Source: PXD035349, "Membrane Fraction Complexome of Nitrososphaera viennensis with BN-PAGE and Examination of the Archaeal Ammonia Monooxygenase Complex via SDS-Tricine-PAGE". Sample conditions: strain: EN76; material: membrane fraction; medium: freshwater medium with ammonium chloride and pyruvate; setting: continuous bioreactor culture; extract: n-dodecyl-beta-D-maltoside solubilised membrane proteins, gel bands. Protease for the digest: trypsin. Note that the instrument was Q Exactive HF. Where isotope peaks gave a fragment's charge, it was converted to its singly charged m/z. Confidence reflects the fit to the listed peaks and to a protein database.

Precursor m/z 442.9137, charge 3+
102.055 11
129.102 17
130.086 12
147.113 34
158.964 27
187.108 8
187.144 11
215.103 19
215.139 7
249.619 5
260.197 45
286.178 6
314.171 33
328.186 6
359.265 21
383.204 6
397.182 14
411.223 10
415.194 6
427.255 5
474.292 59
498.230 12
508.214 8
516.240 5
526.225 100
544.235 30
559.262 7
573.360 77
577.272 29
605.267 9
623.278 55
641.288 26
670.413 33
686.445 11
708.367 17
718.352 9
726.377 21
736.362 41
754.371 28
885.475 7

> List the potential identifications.
EEREPLVDVIK (0.99)

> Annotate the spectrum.
b4-H2O at 526.225; y5 at 573.360; y4 at 474.292; b5-H2O at 623.278; y2 at 260.197; b6-H2O at 736.362; y1 at 147.113; internal-VDV at 314.171; b4 at 544.235; b6 at 754.371; b5 at 641.288; a6 at 726.377; y3 at 359.265; internal-VD at 215.103; y1-H2O at 129.102; b3-H2O at 397.182; y1-NH3 at 130.086; a1 at 102.055; y6 at 686.445; internal-VD-CO at 187.108; internal-REP at 383.204; internal-LVD at 328.186; b3 at 415.194; a4 at 516.240; internal-LVDV at 427.255

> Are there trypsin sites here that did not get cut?
The missed-cleavage count is 1, with no cut after R3.